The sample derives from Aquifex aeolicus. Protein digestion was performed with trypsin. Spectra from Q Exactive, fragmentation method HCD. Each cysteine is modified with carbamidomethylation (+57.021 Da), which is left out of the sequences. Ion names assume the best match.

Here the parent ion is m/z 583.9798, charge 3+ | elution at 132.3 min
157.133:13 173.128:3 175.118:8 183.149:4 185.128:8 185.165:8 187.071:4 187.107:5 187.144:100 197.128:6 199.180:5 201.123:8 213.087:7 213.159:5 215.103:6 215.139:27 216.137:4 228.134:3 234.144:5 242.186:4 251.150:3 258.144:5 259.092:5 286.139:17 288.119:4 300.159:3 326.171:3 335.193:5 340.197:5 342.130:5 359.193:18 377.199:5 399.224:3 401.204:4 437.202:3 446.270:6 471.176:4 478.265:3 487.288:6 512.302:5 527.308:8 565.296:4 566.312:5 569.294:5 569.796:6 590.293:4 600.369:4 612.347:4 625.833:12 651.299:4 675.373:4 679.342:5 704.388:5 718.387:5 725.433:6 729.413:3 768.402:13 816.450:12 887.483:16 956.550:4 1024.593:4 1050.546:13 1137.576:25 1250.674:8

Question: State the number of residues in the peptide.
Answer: Its length is 16 residues.

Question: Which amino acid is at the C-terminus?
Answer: K, lysine.

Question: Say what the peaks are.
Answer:
* 359.193 = y3
* 487.288 = y4
* 600.369 = y5
* 729.413 = y6
* 816.450 = y7
* 887.483 = y8
* 1050.546 = y9
* 1137.576 = y10
* 569.294 = y10^2+
* 1250.674 = y11
* 625.833 = y11^2+
* 675.373 = y12^2+
* 768.402 = y14^2+
* 215.139 = b2
* 401.204 = b4
* 197.128 = b2-H2O
* 187.144 = a2
* 157.133 = int(LA-CO)
* 173.128 = int(LS-CO)
* 185.128 = int(LA)
* 185.165 = int(VL-CO)
* 187.071 = int(AD)
* 187.107 = int(DV-CO)
* 201.123 = int(LS)
* 213.087 = int(PD)
* 213.159 = int(VL)
* 215.103 = int(DV)
* 242.186 = int(LK)
* 286.139 = int(ADV)
* 288.119 = int(ASE)
* 399.224 = int(LADV)
* 569.796 = y10^2+ 13C

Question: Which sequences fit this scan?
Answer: TLADVLSYASELKPDK
ID confidence: 99%
Lower-ranked matches: nothing close

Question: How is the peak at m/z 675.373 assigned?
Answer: Peak at m/z 675.373, assigned y12^2+: the last 12 residues (VLSYASELKPDK), charge 2+.

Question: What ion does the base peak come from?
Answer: The peak at m/z 187.144 belongs to a2, i.e. the first 2 residues (TL), charge 1+, minus CO.

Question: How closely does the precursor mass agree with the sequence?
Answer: theoretical_mz=583.9805; error=-1.2 ppm.